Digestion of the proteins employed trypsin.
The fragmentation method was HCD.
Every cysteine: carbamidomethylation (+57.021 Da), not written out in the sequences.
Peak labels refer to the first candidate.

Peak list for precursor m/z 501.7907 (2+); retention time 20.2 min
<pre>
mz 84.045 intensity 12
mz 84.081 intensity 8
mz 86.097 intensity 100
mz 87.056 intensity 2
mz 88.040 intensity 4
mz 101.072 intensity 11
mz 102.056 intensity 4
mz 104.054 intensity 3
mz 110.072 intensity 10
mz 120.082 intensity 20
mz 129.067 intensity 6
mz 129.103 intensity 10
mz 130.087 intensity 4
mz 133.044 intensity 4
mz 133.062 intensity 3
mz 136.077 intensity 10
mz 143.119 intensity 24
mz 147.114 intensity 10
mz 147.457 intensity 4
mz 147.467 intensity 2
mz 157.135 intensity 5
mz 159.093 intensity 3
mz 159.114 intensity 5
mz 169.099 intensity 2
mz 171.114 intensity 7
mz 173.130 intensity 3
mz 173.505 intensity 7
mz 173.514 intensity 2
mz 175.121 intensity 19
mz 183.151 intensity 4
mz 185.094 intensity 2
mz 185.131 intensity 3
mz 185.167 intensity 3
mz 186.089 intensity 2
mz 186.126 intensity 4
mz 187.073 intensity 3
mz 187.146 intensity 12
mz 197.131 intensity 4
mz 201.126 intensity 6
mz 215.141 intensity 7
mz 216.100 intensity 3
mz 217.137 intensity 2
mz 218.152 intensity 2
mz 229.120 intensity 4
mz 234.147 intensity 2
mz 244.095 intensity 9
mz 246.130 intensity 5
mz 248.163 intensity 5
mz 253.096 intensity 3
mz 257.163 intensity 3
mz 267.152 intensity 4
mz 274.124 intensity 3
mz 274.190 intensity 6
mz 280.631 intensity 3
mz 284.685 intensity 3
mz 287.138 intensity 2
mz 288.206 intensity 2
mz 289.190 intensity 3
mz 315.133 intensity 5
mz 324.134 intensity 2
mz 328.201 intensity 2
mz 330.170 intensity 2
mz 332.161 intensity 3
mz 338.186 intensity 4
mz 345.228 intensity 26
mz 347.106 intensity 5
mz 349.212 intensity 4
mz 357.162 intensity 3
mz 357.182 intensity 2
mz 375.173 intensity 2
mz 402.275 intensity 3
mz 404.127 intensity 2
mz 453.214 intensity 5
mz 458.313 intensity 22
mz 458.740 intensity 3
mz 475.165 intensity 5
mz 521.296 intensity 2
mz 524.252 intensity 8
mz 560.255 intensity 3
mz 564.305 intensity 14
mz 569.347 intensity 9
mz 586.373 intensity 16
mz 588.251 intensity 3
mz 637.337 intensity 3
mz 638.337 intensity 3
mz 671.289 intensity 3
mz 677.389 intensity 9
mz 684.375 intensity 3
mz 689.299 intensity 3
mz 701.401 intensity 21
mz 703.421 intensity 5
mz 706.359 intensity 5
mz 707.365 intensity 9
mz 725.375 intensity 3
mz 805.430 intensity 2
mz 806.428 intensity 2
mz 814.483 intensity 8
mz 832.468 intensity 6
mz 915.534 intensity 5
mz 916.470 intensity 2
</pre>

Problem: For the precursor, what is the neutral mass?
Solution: 1001.567 Da, which is the difference m/z − 1.00728 multiplied by 2.

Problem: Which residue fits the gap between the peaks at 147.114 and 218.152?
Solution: The two peaks differ by 71.038; this matches alanine (A), residue mass 71.037.

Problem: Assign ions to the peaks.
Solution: {"E-H2O immonium": 84.045, "K-NH3 immonium": 84.081, "L/I immonium": 86.097, "E immonium": 102.056, "M immonium": 104.054, "y1-H2O+": 129.103, "y1-NH3+": 130.087, "a2+": 143.119, "y1+": 147.114, "b2+": 171.114, "y2-NH3+": 201.126, "y2+": 218.152, "y3+": 289.190, "b4+": 357.182, "y4+": 402.275, "y7+": 703.421, "y8+": 832.468}

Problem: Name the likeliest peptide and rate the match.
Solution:
* GIEGMILAAK (confidence 99%)

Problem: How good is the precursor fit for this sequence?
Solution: The calculated m/z equals 501.7863; accordingly, the error equals +8.9 ppm.

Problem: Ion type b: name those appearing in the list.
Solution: b2 and b4.

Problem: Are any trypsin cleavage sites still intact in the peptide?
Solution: None present.

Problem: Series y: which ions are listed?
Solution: y1, y2, y3, y4, y7 and y8.